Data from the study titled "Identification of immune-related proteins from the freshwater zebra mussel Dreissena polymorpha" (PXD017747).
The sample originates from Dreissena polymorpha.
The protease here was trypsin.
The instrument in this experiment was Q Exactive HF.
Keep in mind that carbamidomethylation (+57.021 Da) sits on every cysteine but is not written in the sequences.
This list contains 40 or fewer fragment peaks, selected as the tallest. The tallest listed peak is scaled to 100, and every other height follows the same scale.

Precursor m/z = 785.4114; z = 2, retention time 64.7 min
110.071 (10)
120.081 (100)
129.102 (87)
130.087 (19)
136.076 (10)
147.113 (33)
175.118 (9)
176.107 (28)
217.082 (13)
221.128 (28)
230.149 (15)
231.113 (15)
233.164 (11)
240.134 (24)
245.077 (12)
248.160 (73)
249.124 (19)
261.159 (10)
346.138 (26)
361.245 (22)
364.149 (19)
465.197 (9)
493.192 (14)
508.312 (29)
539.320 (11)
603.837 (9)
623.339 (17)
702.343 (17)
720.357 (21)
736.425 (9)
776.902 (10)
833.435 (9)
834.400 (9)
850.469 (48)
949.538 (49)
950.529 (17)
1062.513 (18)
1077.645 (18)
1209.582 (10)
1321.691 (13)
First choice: NQYKATIGADFLTK, moderate, 65%; alternatively another sequence or form, very weak, 35%
Precursor neutral mass: 1568.808 Da
Fragment ions:
120.081	imm(F)
129.102	y1-H2O
130.087	y1-NH3
136.076	imm(Y)
147.113	y1
230.149	y2-H2O
248.160	y2
361.245	y3
508.312	y4
623.339	y5
776.902	precursor-NH3++
1062.513	b10
1209.582	b11